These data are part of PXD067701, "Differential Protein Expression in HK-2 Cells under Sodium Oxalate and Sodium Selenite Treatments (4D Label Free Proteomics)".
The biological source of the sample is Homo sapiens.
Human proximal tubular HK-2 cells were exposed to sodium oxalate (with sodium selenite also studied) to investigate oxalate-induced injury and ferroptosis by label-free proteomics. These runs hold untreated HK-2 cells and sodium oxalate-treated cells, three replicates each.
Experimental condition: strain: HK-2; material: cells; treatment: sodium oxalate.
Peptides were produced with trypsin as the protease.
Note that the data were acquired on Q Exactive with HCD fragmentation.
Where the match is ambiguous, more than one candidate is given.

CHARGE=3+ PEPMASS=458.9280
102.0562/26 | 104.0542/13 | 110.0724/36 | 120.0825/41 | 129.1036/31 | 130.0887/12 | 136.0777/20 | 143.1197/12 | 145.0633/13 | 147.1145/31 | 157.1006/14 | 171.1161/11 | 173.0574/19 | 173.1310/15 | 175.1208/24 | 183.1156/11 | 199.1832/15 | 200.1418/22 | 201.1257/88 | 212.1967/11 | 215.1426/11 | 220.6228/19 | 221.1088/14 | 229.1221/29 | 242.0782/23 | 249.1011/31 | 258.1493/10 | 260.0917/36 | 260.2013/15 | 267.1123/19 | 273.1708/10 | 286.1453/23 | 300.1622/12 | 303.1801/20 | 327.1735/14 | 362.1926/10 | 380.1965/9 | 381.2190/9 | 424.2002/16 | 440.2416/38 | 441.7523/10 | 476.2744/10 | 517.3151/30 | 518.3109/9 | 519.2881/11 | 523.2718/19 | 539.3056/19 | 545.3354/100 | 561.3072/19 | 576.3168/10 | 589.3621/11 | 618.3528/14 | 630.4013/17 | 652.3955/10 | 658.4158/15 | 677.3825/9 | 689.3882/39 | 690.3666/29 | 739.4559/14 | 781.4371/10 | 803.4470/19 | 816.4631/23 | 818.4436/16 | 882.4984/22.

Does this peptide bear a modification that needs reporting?
Nope.

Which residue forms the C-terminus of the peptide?
R, that is, arginine.

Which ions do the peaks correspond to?
175.1208 is y1; 303.1801 is y2; 440.2416 is y3; 220.6228 is y3++; 539.3056 is y4; 652.3955 is y5; 781.4371 is y6; 882.4984 is y7; 441.7523 is y7++; 267.1123 is b2; 380.1965 is b3; 362.1926 is b6++; 249.1011 is b2-H2O; 576.3168 is b5-H2O; 818.4436 is b7-H2O; 102.0562 is a1; 110.0724 is Imm-H

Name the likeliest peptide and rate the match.
EHLITELVHQR
Confidence in the match: 99%

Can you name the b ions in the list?
b2, b3 and b6.

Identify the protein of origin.
Cytoplasmic dynein 1 heavy chain 1 (DYNC1H1, Q14204), residues 1809 to 1819.